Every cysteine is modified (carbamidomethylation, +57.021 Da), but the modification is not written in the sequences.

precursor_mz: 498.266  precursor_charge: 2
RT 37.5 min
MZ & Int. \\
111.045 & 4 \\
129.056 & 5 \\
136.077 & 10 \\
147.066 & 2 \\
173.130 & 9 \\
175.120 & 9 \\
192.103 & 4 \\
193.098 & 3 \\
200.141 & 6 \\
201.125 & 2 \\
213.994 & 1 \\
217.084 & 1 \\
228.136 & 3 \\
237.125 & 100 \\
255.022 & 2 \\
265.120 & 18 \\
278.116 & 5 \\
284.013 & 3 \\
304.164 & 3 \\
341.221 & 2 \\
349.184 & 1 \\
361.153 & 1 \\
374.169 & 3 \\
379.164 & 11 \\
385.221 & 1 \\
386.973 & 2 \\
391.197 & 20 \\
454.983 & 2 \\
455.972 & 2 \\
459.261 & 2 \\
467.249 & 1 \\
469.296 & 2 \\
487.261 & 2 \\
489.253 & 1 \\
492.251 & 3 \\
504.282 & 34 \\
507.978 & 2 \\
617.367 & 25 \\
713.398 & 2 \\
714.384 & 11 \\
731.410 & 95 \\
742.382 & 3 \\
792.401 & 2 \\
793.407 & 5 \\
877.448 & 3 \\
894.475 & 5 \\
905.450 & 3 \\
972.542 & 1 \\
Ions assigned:
175.12	y1 +R
304.16	y2 +E
391.20	y3 +S
504.28	y4 +L
617.37	y5 +L
731.41	y6 +N
894.48	y7 +Y
265.12	b2 +TY
379.16	b3 +N
492.25	b4 +L
374.17	y3-NH3
713.40	y6-H2O
714.38	y6-NH3
877.45	y7-NH3
361.15	b3-H2O
237.13	a2
173.13	int LS-CO
200.14	int NL-CO
201.13	int LS
217.08	int SE
228.14	int NL
278.12	int YN
341.22	int NLL
136.08	Imm-Y
Potential peptides:
  TYNLLSER, near certain, 99%
Modified residues: none
Molecular formula: C43H70N12O15
Monoisotopic mass: 994.5084 Da
From protein: Ribonucleoside-diphosphate reductase large subunit (RRM1, P23921)
Residues: 189-196
Protein's organism: Homo sapiens
Precursor neutral mass: 994.517 Da

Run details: The sample was sourced from Homo sapiens. Which fragmentation method? HCD.